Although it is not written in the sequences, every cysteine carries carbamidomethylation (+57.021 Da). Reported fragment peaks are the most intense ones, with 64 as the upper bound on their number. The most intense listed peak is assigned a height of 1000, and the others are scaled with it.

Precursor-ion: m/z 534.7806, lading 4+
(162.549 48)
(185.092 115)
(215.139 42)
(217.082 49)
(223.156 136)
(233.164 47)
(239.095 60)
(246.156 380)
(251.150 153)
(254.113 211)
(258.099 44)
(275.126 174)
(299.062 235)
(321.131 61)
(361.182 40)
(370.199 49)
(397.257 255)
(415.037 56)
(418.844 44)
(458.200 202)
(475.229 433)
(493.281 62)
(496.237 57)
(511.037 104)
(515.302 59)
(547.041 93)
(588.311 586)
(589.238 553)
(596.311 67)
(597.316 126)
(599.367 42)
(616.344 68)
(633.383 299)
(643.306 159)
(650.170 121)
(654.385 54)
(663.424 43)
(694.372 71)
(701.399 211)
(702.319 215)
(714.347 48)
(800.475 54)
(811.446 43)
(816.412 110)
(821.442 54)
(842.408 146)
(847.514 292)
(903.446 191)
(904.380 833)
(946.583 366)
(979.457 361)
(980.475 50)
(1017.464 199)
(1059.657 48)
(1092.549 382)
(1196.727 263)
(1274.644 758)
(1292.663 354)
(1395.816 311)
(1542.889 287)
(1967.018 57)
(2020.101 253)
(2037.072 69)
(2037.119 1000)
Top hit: S(ph)PSELFAQHIVTIVHHIK
Assignment confidence: 0.80
Also possible: SPS(ph)ELFAQHIVTIVHHIK, 0.20
Neutral mass: 2135.093 Da
Annotation under the best match:
mz,ion
254.113,b(3)-H3PO4
397.257,y(3)
496.237,b(5)-H3PO4
596.311,b(11)-H3PO4²⁺
633.383,y(5)
643.306,b(6)-H3PO4
654.385,y(11)-NH3²⁺
714.347,b(7)-H3PO4
821.442,b(15)-H3PO4²⁺
842.408,b(8)-H3PO4
847.514,y(7)
946.583,y(8)
979.457,b(9)-H3PO4
1059.657,y(9)
1092.549,b(10)-H3PO4
1196.727,y(10)
1292.663,b(12)-H3PO4
1395.816,y(12)
1542.889,y(13)
Likely interfering peptide: ARDDMISDLLNDAR, charge 3, m/z 535.60; its peaks: y(2) 246.156, y(3) 361.182, b(4) 458.200, y(4) 475.229, y(5) 588.311, b(5) 589.238, b(6) 702.319, y(8) 903.446, b(8) 904.380, b(9) 1017.464

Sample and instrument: The sample is from Carassius carassius. Experimental condition: material: brain; extract: phosphopeptides (TiO2 enrichment). Proteins were cut into peptides with trypsin. Spectra were acquired on Q Exactive.